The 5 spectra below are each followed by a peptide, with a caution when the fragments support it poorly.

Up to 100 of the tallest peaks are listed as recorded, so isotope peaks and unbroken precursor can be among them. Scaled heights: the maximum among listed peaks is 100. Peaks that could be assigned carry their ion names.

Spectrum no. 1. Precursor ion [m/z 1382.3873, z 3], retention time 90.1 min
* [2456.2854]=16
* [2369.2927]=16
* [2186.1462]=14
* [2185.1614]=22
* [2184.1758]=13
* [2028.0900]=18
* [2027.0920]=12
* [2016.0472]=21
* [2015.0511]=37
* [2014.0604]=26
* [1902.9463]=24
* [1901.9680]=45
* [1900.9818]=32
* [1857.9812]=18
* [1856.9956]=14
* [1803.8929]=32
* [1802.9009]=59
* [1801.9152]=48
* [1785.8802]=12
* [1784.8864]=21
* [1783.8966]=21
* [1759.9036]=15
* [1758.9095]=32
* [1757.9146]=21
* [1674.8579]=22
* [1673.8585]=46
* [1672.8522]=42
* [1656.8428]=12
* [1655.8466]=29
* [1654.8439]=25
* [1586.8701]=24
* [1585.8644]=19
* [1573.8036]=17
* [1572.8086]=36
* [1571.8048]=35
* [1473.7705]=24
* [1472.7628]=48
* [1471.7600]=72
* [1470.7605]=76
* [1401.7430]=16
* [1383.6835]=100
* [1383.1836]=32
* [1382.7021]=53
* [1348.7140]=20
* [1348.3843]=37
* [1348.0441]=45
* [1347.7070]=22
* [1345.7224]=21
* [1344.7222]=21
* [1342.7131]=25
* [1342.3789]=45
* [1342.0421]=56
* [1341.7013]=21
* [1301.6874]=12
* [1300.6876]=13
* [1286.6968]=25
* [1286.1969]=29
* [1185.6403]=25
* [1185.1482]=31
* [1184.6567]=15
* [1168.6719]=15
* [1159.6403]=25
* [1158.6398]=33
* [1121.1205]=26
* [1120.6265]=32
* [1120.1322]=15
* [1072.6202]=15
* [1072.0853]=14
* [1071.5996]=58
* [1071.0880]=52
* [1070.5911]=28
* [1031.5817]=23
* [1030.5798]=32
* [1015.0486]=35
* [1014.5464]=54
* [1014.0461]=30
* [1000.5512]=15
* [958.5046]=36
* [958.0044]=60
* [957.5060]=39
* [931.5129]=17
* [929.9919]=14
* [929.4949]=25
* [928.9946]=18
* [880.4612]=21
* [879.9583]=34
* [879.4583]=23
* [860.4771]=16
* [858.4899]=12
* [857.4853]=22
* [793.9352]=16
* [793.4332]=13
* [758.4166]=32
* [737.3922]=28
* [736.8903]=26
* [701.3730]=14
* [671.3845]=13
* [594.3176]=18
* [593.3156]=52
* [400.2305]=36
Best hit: unidentified

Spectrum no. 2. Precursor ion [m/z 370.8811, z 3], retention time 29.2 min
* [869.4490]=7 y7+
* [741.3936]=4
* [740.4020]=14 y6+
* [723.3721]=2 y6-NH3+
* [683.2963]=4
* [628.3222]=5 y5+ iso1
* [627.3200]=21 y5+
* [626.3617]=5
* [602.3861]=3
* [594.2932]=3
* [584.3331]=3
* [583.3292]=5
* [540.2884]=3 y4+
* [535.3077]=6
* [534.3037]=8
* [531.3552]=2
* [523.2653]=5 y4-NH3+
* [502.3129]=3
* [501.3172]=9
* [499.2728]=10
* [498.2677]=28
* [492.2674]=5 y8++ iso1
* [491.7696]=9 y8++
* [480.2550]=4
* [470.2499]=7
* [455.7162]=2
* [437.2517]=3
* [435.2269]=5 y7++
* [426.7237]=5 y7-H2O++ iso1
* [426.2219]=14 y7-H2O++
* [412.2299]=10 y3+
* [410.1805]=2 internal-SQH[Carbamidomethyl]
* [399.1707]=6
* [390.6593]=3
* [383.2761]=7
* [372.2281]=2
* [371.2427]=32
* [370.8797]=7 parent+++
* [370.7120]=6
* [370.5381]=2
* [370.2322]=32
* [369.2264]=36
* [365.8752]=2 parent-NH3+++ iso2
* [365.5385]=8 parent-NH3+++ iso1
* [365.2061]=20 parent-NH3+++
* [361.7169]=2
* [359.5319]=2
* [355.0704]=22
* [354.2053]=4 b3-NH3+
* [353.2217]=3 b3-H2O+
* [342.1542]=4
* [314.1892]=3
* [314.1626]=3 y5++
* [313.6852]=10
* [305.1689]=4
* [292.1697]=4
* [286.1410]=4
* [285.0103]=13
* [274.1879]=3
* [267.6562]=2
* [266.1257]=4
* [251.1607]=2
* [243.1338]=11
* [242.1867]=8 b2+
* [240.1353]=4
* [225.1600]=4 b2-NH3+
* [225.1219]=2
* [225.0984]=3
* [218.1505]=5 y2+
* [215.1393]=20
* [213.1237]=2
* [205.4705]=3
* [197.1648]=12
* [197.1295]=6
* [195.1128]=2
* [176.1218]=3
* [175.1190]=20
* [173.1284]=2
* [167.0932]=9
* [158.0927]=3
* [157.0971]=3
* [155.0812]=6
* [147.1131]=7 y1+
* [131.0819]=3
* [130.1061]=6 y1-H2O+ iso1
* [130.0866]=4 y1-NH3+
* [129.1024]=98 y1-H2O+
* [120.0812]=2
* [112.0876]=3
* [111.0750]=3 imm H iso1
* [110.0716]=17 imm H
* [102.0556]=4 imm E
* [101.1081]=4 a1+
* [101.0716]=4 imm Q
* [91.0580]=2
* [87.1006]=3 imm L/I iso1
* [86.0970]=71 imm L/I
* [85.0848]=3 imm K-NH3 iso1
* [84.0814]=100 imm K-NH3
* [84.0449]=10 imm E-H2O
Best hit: KIEISQH[Carbamidomethyl]AK
Conf.: high, 90%
Lower-ranked matches: none close

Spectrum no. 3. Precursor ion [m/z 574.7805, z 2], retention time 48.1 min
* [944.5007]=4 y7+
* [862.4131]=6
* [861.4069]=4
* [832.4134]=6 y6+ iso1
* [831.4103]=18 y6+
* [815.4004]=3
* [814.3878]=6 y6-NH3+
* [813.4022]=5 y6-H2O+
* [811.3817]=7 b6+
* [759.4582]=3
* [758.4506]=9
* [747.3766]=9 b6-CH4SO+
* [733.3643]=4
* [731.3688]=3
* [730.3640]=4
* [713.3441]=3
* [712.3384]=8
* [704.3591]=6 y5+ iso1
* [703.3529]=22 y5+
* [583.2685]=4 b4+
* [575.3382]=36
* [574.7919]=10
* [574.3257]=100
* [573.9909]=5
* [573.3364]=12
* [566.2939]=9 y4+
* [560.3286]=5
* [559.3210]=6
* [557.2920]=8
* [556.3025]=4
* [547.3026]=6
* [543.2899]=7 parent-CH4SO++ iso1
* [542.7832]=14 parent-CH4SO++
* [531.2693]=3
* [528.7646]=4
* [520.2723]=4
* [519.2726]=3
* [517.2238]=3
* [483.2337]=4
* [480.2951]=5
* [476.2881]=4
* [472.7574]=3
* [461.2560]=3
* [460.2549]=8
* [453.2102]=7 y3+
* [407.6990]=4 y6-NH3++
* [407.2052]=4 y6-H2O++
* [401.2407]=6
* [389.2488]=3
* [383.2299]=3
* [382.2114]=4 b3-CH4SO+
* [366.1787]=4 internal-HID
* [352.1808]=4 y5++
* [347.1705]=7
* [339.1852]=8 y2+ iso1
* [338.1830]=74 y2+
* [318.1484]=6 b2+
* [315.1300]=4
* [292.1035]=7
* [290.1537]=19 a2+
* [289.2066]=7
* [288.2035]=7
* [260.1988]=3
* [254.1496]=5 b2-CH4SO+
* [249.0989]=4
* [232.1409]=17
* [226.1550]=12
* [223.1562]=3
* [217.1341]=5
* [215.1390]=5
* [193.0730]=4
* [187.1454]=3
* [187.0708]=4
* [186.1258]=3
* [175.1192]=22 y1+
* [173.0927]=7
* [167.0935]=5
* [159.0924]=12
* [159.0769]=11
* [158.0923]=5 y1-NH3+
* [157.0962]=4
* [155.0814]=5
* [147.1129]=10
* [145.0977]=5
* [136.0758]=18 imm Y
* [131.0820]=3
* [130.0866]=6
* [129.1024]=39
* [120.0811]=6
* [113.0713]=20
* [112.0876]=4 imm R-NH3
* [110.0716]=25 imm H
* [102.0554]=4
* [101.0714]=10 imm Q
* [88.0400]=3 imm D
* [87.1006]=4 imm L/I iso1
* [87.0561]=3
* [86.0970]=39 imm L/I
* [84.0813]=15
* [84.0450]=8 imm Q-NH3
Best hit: [Carbamidomethyl]-M[Oxidation]LQHIDYR
Conf.: high, 90%
Lower-ranked matches: none close

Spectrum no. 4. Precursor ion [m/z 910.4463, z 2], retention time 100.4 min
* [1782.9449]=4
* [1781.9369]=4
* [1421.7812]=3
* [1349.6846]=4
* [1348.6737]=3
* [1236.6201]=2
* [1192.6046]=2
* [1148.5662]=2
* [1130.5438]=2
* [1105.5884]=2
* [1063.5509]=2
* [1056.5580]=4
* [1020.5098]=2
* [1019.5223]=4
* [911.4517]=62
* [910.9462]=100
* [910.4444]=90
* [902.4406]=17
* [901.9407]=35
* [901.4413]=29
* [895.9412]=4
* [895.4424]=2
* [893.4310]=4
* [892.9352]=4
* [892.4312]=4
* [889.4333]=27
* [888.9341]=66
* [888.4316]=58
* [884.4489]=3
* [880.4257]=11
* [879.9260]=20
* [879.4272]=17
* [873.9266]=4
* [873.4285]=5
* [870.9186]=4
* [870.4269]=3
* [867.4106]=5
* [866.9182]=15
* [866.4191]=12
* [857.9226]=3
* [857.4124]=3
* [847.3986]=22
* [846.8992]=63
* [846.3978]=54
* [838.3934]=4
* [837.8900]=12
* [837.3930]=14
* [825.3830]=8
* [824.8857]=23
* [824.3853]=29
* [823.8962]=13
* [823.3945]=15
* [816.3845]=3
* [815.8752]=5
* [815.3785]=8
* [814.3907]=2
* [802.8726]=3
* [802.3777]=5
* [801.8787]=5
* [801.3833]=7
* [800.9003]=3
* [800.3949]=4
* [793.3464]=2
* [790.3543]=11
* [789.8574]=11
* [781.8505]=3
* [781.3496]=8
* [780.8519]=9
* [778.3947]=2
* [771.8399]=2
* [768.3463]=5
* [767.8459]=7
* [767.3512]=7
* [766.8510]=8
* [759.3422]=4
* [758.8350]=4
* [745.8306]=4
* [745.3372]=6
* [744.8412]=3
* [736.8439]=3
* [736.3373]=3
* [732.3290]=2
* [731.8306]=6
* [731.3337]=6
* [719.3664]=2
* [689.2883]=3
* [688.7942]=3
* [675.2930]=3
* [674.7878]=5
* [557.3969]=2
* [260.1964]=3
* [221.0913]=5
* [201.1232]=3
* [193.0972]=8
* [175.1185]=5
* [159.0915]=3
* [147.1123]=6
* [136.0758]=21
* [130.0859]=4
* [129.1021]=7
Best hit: no peptide assigned

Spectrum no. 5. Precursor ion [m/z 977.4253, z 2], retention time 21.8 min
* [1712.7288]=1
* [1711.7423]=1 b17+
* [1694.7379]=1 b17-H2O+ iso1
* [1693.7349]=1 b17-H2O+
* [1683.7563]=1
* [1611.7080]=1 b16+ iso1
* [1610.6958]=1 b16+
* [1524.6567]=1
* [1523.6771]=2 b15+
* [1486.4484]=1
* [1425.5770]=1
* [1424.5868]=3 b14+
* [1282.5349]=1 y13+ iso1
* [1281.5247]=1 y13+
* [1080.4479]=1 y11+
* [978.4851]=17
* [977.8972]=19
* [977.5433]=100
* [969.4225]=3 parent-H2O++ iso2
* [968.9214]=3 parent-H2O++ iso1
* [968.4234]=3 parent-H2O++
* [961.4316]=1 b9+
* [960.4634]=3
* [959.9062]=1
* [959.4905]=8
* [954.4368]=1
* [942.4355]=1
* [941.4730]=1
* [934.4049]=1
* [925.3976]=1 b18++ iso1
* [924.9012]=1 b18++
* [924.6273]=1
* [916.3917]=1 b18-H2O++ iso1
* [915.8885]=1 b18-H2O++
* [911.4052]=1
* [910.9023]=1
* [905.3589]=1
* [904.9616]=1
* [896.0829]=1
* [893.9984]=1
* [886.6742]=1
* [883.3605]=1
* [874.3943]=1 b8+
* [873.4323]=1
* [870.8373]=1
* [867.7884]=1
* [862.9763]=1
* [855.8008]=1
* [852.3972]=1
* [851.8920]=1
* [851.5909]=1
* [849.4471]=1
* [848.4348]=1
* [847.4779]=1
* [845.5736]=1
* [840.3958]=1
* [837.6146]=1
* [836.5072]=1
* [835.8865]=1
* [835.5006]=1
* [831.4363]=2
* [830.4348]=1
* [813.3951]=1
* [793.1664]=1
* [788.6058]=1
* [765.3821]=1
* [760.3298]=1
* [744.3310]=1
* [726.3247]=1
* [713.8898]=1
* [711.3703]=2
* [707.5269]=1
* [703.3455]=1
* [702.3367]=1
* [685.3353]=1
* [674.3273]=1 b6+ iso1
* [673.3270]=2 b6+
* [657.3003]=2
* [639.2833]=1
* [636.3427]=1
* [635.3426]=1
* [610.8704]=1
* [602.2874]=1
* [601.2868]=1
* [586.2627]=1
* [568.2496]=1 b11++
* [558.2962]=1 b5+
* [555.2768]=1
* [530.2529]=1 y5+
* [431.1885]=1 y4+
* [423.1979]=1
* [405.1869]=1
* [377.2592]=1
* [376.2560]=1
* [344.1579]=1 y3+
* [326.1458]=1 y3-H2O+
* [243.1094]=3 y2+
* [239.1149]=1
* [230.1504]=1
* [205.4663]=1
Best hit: RAQTTN[Deamidated]SNSSSSSDVSTHS
Conf.: high, 95%
Lower-ranked matches: none close

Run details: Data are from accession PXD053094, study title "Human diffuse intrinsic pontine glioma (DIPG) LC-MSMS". Species: Homo sapiens. Conditions of this sample: material: anti-Flag immunoprecipitate from whole-cell lysate; extract: Flag affinity pull-down, SDS-PAGE gel bands. Peptides were generated by digestion with trypsin. Mass spectrometer Q Exactive HF, fragmentation HCD.